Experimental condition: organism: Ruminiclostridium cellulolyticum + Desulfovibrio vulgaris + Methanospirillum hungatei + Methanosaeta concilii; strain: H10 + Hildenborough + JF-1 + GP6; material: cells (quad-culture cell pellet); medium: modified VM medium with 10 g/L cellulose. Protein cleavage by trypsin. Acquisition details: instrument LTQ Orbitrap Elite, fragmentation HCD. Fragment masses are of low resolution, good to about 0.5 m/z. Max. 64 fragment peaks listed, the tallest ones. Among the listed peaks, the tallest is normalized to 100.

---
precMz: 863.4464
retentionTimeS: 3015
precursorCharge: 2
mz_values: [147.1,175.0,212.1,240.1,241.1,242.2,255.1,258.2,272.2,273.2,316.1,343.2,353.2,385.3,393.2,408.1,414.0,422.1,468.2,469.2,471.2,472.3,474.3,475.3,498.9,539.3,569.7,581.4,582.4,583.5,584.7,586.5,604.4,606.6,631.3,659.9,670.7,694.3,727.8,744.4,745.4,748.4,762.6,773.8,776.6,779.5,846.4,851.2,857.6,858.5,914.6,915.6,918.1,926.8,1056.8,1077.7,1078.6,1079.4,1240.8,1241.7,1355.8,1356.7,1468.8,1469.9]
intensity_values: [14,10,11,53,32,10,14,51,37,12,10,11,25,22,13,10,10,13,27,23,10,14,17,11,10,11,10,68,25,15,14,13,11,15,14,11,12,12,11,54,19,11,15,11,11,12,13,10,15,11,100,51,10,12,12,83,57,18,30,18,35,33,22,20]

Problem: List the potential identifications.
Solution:
* EQLDYYGLYPVLPR | high

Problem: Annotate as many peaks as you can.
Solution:
272.2 → y2
385.3 → y3
581.4 → y5
744.4 → y6
857.6 → y7
914.6 → y8
1077.7 → y9
539.3 → y9^2
1240.8 → y10
1355.8 → y11
1468.8 → y12
258.2 → b2
240.1 → b2-H2O
353.2 → b3-H2O
468.2 → b4-H2O
631.3 → b5-H2O
343.2 → a3
582.4 → y5 M+1
745.4 → y6 M+1
915.6 → y8 M+1
1078.6 → y9 M+1
1241.7 → y10 M+1
1356.7 → y11 M+1
1469.9 → y12 M+1

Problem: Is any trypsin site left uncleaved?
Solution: No.

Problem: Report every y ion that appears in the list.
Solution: y2, y3, y5, y6, y7, y8, y9, y10, y11 and y12.